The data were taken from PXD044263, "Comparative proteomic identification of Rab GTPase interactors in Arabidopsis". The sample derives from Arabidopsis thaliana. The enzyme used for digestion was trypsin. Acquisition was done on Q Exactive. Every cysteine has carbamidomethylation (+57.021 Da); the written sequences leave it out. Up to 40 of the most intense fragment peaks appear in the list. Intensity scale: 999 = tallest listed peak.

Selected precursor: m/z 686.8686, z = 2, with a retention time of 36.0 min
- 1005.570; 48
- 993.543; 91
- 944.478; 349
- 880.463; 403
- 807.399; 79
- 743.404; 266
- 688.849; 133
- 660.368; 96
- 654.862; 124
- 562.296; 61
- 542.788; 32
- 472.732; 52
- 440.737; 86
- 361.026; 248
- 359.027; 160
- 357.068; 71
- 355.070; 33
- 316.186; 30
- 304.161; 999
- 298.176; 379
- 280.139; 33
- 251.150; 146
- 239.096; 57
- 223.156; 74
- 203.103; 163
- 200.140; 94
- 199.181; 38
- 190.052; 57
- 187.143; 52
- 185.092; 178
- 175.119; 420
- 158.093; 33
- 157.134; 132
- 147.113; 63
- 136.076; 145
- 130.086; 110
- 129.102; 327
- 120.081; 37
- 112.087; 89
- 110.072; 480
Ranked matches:
1. TTLLHM(ox)LKDER (0.99)
Modifications: oxidation on M6
Intensity explained: 71%
Backbone bonds with an ion: 7 of 10
Neutral mass: 1371.723 Da
Stretches of unproven order: L7-D9
Fragment matches:
* 110.07 = Imm-H
* 112.09 = Imm-R-NH3
* 158.09 = y1-NH3
* 175.12 = y1
* 185.09 = b2-H2O
* 203.10 = b2
* 223.16 = LH-CO internal
* 251.15 = LH internal
* 298.18 = b3-H2O
* 304.16 = y2
* 316.19 = b3
* 440.74 = y7-CH4SO++
* 472.73 = y7++
* 654.86 = precursor-CH4SO++
* 660.37 = y5
* 743.40 = y6-CH4SO
* 807.40 = y6
* 880.46 = y7-CH4SO
* 944.48 = y7
* 993.54 = y8-CH4SO
* 1005.57 = b9-CH4SO